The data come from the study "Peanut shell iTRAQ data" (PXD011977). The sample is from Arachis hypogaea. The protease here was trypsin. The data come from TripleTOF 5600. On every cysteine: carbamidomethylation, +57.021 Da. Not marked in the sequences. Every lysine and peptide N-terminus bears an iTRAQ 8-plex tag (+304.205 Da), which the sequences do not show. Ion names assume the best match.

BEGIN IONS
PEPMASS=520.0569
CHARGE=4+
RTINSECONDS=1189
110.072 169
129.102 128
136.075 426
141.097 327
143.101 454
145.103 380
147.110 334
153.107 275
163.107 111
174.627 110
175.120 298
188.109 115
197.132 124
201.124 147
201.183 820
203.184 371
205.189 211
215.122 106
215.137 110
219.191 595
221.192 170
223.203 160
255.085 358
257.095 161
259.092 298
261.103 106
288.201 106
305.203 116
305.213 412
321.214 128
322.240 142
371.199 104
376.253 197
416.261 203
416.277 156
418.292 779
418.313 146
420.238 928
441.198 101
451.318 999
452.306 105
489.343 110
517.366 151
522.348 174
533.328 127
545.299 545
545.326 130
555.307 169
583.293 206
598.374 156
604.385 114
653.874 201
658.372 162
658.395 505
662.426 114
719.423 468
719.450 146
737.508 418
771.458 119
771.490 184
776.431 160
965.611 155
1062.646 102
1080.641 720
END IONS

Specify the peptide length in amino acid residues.
12 amino acid residues.

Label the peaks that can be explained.
y1 175.120; y2 288.201; cleaved tag 305.213; y3 416.261; internal-VEDP 441.198; y4 545.299; b6^2 653.874; y5 658.395; b1 737.508; y6 771.458; b3 965.611; b4-H2O 1062.646; b4 1080.641

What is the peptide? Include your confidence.
KVEDPELLEQIR - 0.99

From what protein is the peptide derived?
ACT domain-containing protein ACR (Ahy_B09g094624, A0A444XBR5), residues 156 to 167; number of other genes with the same peptide: 2.

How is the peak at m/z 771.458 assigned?
m/z 771.458 is due to y6, that is, the last 6 residues (LLEQIR), charge 1+.

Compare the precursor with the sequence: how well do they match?
With a calculated m/z of 520.0583, the error comes to -2.7 ppm.

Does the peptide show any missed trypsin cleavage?
1 skipped, after K1.